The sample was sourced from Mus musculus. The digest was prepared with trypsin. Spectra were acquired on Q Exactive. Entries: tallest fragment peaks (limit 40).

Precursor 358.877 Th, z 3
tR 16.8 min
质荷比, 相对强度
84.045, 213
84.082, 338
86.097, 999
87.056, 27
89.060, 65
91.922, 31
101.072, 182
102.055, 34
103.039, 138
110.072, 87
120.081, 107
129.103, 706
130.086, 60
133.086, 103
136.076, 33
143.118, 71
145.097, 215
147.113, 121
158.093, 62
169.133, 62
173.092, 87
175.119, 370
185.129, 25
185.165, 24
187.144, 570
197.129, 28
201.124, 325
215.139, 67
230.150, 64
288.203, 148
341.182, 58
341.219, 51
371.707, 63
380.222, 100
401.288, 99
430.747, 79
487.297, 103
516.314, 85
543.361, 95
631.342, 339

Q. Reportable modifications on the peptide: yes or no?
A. None to report.

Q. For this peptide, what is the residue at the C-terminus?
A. R (arginine).

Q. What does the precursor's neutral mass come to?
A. 1073.609 Da, where the mass equals 3 times (m/z − 1.00728).

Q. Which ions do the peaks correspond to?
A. y1+ +R 175.12, y2+ +I 288.20, y3+ +I 401.29, y4+ +D 516.31, y5+ +D 631.34, y6++ +K 380.22, y7++ +T 430.75, b2+ +TL 215.14, y1-NH3+ 158.09, y6-NH3++ 371.71, b2-H2O+ 197.13, a2+ 187.14, TK internal 230.15, imm K-NH3 84.08, imm L/I 86.10

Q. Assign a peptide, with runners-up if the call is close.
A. TLTKDDIIR
Estimated confidence: 0.99

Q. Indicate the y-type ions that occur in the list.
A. y1, y2, y3, y4, y5, y6 and y7.

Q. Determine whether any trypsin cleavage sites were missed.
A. missed=1; after K4.